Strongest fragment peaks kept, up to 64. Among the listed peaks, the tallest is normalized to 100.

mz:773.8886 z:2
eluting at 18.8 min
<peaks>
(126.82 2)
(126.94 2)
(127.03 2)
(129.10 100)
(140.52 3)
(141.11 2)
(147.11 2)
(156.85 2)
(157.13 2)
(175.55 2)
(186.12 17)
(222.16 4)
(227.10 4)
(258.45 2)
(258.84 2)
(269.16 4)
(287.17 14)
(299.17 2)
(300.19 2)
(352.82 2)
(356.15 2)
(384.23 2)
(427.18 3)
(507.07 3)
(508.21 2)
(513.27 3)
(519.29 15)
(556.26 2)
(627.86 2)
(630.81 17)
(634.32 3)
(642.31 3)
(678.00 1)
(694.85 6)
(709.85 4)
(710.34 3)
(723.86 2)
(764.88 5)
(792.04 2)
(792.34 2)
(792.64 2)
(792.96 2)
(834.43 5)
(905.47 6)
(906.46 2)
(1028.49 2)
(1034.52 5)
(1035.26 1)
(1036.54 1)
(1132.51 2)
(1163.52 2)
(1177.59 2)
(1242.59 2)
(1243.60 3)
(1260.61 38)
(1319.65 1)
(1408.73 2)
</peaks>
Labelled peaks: {"129.10": "y1-H2O", "147.11": "y1", "186.12": "int(GK)", "227.10": "int(PE)", "269.16": "b3-H2O", "287.17": "b3", "356.15": "int(PEE)", "384.23": "b4", "427.18": "int(PEEA)", "513.27": "b5", "519.29": "y4", "630.81": "y11(2+)", "634.32": "y5", "642.31": "b6", "694.85": "y12(2+)", "764.88": "p-H2O(2+)", "834.43": "y7", "905.47": "y8", "1028.49": "b10", "1034.52": "y9", "1242.59": "y11-H2O", "1243.60": "y11-NH3", "1260.61": "y11"}
Plausible peptides:
* TGKPEEASLDSREK (0.99)
Modified residues: none | Molecular formula: C63H107N19O26 | Calculated mass: 1545.7635 Da | Precursor error: -0.5 ppm | Share of listed intensity explained: 79% | Backbone bonds with an ion: 9 of 13 | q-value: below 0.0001 | From protein: Replication termination factor 2 (RTF2, Q9BY42)

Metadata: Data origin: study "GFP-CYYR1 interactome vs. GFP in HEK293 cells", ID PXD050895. The sample under study is from Homo sapiens. Recorded for this sample: strain: HEK293; material: cell lysate; extract: GFP-Trap affinity pull-down. Protein digestion was performed with trypsin. Data were collected with HCD fragmentation on Q Exactive HF-X.